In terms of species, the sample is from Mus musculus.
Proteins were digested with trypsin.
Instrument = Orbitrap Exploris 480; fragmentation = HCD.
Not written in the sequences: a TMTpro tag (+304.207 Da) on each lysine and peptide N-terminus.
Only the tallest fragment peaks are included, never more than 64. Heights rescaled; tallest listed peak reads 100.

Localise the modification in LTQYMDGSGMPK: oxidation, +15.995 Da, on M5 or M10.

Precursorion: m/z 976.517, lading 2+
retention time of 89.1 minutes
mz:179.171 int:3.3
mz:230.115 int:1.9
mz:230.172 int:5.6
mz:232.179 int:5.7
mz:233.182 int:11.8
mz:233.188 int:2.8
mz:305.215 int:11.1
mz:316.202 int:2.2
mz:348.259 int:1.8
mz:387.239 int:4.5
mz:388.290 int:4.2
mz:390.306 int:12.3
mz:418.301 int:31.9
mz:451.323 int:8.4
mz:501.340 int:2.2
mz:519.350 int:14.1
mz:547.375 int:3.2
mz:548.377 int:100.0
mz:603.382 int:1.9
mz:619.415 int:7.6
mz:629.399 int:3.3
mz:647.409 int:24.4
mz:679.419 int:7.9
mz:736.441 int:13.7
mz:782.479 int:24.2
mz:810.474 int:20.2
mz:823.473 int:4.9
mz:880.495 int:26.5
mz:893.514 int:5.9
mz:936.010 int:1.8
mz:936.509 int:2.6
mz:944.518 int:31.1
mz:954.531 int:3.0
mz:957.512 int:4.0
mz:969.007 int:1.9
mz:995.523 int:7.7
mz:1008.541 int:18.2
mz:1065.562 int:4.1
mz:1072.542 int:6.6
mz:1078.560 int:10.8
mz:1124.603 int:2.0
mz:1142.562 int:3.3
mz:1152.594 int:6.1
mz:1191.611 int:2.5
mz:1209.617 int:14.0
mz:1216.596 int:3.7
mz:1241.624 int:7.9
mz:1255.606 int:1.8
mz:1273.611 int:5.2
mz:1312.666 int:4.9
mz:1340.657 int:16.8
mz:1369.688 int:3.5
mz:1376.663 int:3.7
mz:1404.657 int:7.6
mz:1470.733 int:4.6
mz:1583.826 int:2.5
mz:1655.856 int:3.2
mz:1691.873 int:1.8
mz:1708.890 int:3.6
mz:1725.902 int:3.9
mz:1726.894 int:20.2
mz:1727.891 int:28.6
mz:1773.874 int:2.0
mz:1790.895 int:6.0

Ion evidence (y3+ at 679.419, y4+ at 736.441 and y6+ at 880.495) fits M5, not M10. The modification is located at M5, i.e. LTQYM(ox)DGSGMPK.

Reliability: almost certain, 99%
Matched peaks: y1+ (451.32); y2+ (548.38); y3+ (679.42); y4+ (736.44); y5+ (823.47); y6+ (880.50); y7+ (995.52); y8+ (1142.56); b1+ (418.30); b2+ (519.35); b3+ (647.41); b4+ (810.47); b5+ (957.51); b6+ (1072.54); b8+ (1216.60); b9+ (1273.61); b10+ (1404.66); y8-CH4SO+ (1078.56); y9-CH4SO+ (1241.62); y10-CH4SO+ (1369.69); y11-CH4SO+ (1470.73); b2-H2O+ (501.34); b3-H2O+ (629.40); b5-CH4SO+ (893.51); b6-CH4SO+ (1008.54); b7-CH4SO+ (1065.56); b8-CH4SO+ (1152.59); b9-CH4SO+ (1209.62); b9-H2O+ (1255.61); b10-CH4SO+ (1340.66); a1+ (390.31); a3+ (619.42); a4+ (782.48); a10+ (1376.66); p-CH4SO++ (944.52); int. TQ (230.12); tag ion (305.22)